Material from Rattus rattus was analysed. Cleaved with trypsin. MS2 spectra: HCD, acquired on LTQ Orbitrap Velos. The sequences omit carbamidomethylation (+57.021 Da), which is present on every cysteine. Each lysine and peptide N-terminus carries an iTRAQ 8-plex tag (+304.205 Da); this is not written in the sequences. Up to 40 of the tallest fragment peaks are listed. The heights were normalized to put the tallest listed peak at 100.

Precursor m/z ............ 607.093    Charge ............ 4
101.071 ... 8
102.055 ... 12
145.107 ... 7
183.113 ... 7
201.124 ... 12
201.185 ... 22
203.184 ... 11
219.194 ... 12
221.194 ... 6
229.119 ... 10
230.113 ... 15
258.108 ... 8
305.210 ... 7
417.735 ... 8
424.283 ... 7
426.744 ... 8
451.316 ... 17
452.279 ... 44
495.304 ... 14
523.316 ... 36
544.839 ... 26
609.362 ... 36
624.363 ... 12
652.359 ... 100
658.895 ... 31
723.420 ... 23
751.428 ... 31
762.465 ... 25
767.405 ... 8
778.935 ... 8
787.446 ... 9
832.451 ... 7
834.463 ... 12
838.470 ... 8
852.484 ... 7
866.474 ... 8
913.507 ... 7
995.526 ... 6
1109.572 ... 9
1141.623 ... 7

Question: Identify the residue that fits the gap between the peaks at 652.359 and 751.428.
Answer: The peaks are 99.069 apart, matching valine (V) with residue mass 99.068.

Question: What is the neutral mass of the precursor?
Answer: The neutral mass is 2424.343 Da, from (m/z − 1.00728) × 4.

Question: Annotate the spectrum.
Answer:
652.359  b(3)
452.279  b(1)
523.316  b(2)
609.362  y(8) 2+
751.428  b(4)
658.895  y(9) 2+
544.839  y(7) 2+
762.465  y(4)
723.420  y(10) 2+
451.316  y(1)
230.113  int. TQ
495.304  y(6) 2+
201.124  int. VT
624.363  a(3)
834.463  b(5)-H2O
102.055  Imm-E
229.119  int. EV
787.446  y(11) 2+
1109.572  b(7)
101.071  Imm-Q
258.108  int. QE
778.935  y(11)-NH3 2+
183.113  int. VT-H2O
305.210  cleaved tag
832.451  b(12) 2+
424.283  a(1)
852.484  b(5)

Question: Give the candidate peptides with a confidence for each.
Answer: FAEVTQEVEVARPVDK (secure)

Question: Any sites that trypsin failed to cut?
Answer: No missed sites.

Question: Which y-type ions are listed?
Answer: y1, y4, y6, y7, y8, y9, y10 and y11.

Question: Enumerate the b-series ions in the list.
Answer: b1, b2, b3, b4, b5, b7 and b12.

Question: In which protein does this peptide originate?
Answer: Kinesin family member 23 (Kif23, A0A8I6GJ20, Rattus norvegicus), residues 484 to 499.